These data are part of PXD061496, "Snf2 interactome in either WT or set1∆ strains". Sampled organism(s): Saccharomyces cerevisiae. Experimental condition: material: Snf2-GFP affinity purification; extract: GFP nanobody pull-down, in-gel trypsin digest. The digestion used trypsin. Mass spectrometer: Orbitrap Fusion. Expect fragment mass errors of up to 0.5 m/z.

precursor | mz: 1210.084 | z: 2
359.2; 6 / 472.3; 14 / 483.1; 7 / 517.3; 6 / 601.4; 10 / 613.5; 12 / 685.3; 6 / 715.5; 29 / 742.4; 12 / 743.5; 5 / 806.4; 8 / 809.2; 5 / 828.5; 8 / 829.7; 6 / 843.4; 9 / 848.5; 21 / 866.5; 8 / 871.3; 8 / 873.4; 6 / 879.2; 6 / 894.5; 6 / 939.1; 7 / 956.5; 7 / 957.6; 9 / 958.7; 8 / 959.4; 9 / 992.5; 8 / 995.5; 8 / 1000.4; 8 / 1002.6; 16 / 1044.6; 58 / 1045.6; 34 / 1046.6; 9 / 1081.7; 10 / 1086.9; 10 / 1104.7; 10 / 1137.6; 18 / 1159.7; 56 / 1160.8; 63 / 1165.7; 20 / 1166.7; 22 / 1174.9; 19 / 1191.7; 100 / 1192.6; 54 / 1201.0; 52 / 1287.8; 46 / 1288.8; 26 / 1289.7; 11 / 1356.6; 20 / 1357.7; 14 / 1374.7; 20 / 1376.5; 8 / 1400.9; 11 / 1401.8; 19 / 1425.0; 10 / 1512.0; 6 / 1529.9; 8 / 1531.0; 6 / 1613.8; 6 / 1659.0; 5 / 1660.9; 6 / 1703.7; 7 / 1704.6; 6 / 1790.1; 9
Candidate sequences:
1. ESGVEEEEELKDSEINEILAR picked at isotope +1 | firm
Elemental formula: C100H164N26O43 | Calculated mass: 2417.1446 Da | Share of listed intensity explained: 46% | Bonds covered: 14 of 20 | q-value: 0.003 | From protein: Transcription regulatory protein SNF2 (SNF2, P22082) | Location: 1269-1289 | Species: Saccharomyces cerevisiae | Observed mass: 2418.153 Da (M+1 peak) | Residues the ladder does not order: E1-E5, L19-R21
Peak labels:
* 359.2 = y3
* 472.3 = y4
* 601.4 = y5
* 715.5 = y6
* 828.5 = y7
* 957.6 = y8
* 1044.6 = y9
* 1159.7 = y10
* 1287.8 = y11
* 1400.9 = y12
* 1529.9 = y13
* 1659.0 = y14
* 894.5 = y15²⁺
* 959.4 = y16²⁺
* 1374.7 = b12
* 1512.0 = y13-H2O
* 742.4 = b7-H2O
* 871.3 = b8-H2O
* 1000.4 = b9-H2O
* 1356.6 = b12-H2O
* 1201.0 = p-H2O²⁺
* 743.5 = b7-H2O isotope
* 1045.6 = y9 isotope
* 1288.8 = y11 isotope
* 1357.7 = b12-H2O isotope
* 1531.0 = y13 isotope